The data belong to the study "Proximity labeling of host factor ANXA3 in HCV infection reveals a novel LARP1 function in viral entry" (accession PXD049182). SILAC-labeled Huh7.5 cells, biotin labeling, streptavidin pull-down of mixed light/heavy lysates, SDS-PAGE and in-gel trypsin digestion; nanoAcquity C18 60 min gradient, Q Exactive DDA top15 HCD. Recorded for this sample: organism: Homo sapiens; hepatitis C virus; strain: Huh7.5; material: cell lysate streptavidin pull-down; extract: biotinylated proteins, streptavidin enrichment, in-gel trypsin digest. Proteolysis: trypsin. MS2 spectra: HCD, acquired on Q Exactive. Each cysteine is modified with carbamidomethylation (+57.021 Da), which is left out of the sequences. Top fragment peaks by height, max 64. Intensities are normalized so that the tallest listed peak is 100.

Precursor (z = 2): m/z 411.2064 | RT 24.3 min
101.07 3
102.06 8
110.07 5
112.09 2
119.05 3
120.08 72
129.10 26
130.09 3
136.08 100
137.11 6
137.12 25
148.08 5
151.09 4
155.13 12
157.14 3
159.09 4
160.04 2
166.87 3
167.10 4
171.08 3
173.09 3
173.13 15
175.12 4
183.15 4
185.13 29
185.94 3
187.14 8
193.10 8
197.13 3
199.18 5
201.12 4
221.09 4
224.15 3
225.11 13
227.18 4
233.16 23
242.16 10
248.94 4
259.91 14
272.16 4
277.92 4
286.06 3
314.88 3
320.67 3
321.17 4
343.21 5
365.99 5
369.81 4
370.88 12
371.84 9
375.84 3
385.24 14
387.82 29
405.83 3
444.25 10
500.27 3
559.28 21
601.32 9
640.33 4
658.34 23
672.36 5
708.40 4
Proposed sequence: YGTDLSR[Label:13C(6)15N(4)] (very strong)
PTMs: a heavy SILAC label on R7 | Calculated monoisotopic mass: 820.3955 Da | Mass error: +3.4 ppm | Backbone bonds with an ion: 6 of 6 | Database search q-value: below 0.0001 | Residues whose order the peaks leave open: none
Peaks accounted for: 185.13 is y1; 272.16 is y2; 385.24 is y3; 500.27 is y4; 601.32 is y5; 658.34 is y6; 221.09 is b2; 640.33 is y6-18; 320.67 is y6-18^2; 193.10 is a2; 136.08 is imm. Y